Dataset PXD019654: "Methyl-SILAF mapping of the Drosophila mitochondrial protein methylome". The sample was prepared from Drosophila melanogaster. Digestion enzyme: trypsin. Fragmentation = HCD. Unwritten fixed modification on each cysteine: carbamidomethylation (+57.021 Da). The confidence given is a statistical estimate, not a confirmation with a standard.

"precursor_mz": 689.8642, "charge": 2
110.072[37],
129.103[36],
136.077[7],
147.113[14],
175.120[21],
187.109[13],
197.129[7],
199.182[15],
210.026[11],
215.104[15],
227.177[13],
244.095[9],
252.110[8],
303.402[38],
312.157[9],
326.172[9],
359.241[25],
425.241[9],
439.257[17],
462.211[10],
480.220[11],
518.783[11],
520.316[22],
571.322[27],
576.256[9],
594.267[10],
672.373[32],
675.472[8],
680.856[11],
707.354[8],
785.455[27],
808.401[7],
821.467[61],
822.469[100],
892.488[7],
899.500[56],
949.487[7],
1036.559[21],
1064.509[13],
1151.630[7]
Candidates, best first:
- EGGVHNLTPDALR (confidence 0.99)
Modifications: none | Formula: C58H95N19O20 | Calculated monoisotopic mass: 1377.7001 Da | Error: +10.0 ppm | Bond coverage: 8 of 12 | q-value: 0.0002
Interpreted peaks:
110.072[37] imm(H),
129.103[36] n/a,
136.077[7] n/a,
147.113[14] n/a,
175.120[21] y1,
187.109[13] n/a,
197.129[7] n/a,
199.182[15] n/a,
210.026[11] n/a,
215.104[15] n/a,
227.177[13] n/a,
244.095[9] b3,
252.110[8] internal HN,
303.402[38] n/a,
312.157[9] n/a,
326.172[9] n/a,
359.241[25] y3,
425.241[9] n/a,
439.257[17] n/a,
462.211[10] b5-H2O,
480.220[11] b5,
518.783[11] y9++,
520.316[22] n/a,
571.322[27] y5,
576.256[9] b6-H2O,
594.267[10] b6,
672.373[32] y6,
675.472[8] n/a,
680.856[11] precursor-H2O++,
707.354[8] b7,
785.455[27] y7,
808.401[7] b8,
821.467[61] n/a,
822.469[100] n/a,
892.488[7] n/a,
899.500[56] y8,
949.487[7] n/a,
1036.559[21] y9,
1064.509[13] n/a,
1151.630[7] n/a